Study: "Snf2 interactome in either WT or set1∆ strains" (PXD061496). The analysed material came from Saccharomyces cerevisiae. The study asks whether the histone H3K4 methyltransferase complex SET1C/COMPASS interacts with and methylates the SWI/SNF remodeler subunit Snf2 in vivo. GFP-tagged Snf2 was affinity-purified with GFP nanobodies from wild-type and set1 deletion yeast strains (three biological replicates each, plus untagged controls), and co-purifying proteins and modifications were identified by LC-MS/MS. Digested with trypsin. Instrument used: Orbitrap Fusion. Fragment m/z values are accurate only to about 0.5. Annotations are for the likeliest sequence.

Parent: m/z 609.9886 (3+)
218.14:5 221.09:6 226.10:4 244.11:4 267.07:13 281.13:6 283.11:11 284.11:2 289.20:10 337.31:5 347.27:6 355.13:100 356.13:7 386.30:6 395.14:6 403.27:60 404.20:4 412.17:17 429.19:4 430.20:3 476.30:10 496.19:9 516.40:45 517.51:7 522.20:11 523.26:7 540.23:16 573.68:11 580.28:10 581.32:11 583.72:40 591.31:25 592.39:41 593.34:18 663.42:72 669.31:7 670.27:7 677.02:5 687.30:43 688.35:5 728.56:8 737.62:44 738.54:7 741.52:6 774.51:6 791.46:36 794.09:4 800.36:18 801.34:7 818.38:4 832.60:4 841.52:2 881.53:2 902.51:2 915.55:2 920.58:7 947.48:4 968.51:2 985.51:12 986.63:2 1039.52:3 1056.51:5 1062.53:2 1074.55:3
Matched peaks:
347.27	y3
355.13	b3
356.13	b3 iso1
476.30	y4
580.28	b5
677.02	b11(2+)
737.62	y12(2+)
741.52	b12(2+)
794.09	y13(2+)
881.53	b7
947.48	y8
1062.53	y9
Proposed peptides:
* KLLPQWDDDQIESLK - 0.99
Formula: C82H130N20O27
Theoretical neutral mass: 1826.9414 Da
Precursor mass error: +1.4 ppm
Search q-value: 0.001
Organism: Saccharomyces cerevisiae
Stretches of unproven order: K1-L2, P4-Q5, D8-I11, S13-K15